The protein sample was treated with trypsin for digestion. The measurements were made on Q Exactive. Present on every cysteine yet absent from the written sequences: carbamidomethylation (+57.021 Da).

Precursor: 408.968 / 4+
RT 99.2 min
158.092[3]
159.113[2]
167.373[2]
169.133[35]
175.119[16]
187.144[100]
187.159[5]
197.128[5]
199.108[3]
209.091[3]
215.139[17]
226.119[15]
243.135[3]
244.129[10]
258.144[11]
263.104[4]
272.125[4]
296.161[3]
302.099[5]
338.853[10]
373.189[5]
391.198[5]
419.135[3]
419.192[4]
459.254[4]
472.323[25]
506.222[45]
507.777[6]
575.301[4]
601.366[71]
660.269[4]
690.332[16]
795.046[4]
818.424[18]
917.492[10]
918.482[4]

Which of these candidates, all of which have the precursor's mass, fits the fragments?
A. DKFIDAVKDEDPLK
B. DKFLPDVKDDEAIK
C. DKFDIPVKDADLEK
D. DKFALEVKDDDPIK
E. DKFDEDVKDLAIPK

C: DKFDIPVKDADLEK.

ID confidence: secure, 99%
Labelled peaks:
- 575.301: y5
- 690.332: y6 +D
- 818.424: y7 +K
- 917.492: y8 +V
- 459.254: y8^2+
- 507.777: y9^2+ +P
- 338.853: y9^3+
- 244.129: b2 +DK
- 391.198: b3 +F
- 506.222: b4 +D
- 258.144: y2-H2O
- 226.119: b2-H2O
- 373.189: b3-H2O
- 302.099: internal DAD